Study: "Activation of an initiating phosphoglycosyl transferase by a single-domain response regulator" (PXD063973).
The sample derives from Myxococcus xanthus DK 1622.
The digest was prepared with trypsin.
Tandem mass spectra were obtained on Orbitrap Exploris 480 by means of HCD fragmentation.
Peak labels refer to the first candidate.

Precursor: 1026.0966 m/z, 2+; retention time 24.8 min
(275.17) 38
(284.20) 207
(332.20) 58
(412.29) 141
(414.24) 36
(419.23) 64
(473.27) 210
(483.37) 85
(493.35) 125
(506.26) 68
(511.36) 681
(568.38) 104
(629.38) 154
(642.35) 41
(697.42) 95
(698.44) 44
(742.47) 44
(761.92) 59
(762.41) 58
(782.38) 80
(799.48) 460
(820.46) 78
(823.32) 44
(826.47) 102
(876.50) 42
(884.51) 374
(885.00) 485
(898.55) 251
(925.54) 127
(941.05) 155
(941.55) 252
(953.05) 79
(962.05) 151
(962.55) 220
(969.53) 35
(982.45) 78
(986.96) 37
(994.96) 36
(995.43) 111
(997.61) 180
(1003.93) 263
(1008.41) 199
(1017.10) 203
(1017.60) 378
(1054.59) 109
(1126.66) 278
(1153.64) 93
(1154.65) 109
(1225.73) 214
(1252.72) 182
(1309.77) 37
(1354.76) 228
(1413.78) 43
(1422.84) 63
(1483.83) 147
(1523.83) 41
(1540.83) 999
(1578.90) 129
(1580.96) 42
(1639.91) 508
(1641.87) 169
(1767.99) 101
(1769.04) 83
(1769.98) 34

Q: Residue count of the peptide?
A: Its length is 19 residues.

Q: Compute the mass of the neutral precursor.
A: Take the m/z, subtract 1.00728, multiply what remains by 2, and you get 2050.179 Da.

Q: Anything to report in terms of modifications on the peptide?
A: Modifications to report: none.

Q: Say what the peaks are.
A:
  1540.83 y14
  511.36 b5
  1639.91 y15
  885.00 y16²⁺ iso1
  799.48 y7
  1017.60 parent-NH3²⁺
  884.51 y16²⁺
  1126.66 y10
  941.55 y17²⁺ iso1
  898.55 y8
  1354.76 y12
  1225.73 y11
  473.27 y4
  284.20 b3
  1017.10 parent-H2O²⁺
  1252.72 b12
  997.61 y9
  941.05 y17²⁺
  629.38 y5
  1483.83 y13
  412.29 b4
  1578.90 b15
  925.54 b9
  493.35 b5-H2O
  1054.59 b10
  1154.65 b11 iso1
  568.38 b6
  826.47 b8
  1767.99 y16
  697.42 b7
  1153.64 b11
  953.05 b18²⁺
  820.46 y15²⁺
  1422.84 b14
  761.92 y14-H2O²⁺
  762.41 y14-NH3²⁺
  1523.83 y14-NH3
  275.17 y2
  414.24 internal-KVGE

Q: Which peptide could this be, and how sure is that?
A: GIIKVGEEVEVVGLRPTQK - confident, 99%